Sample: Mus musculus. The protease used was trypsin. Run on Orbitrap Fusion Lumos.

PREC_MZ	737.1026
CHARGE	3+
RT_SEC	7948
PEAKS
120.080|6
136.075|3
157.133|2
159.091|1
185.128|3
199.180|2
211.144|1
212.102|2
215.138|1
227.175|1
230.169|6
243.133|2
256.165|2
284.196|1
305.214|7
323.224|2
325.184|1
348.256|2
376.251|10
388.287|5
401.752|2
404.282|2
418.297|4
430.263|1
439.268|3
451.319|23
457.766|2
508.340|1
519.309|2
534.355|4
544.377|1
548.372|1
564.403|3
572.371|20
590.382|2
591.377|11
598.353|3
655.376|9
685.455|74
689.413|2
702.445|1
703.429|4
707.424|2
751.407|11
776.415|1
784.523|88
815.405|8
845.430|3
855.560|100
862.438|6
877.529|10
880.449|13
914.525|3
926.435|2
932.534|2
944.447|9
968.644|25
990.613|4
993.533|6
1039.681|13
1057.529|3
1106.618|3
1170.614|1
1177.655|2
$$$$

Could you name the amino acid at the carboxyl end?
Lysine [K].

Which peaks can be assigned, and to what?
855.56 b(6) | 784.52 b(5) | 685.46 b(4) | 968.64 b(7) | 451.32 y(1) | 572.37 b(3) | 1039.68 b(8) | 880.45 y(5)-CH4SO | 751.41 y(4)-CH4SO | 591.38 y(3)-CH4SO | 376.25 b(1) | 655.38 y(3) | 944.45 y(5) | 815.41 y(4) | 305.21 tag ion | 993.53 y(6)-CH4SO | 534.36 y(2)-CH4SO | 1057.53 y(6) | 1106.62 y(7)-CH4SO | 185.13 int(AL) | 598.35 y(2) | 243.13 int(IE) | 348.26 a(1) | 157.13 int(AL-CO) | 1177.66 y(8)-CH4SO | 199.18 int(LI-CO) | 256.17 int(ALA) | 926.44 y(5)-H2O | 284.20 int(LVA) | 544.38 a(3) | 215.14 int(IE-CO) | 1170.61 y(7) | 227.18 int(LI)

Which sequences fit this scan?
(tmtpro)-APVLVALALIEC(cam)GM(ox)K(tmtpro)
Probability correct: 99%
Could also be: none

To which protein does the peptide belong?
Protein tyrosine phosphatase type IVA 2 (Ptp4a2, O70274), residues 108 to 122.

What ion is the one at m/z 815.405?
Identity of m/z 815.405: y(4) - the last 4 residues (CGMK), charge 1+.

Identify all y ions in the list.
y1, y2, y3, y4, y5, y6 and y7.

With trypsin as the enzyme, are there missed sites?
None present.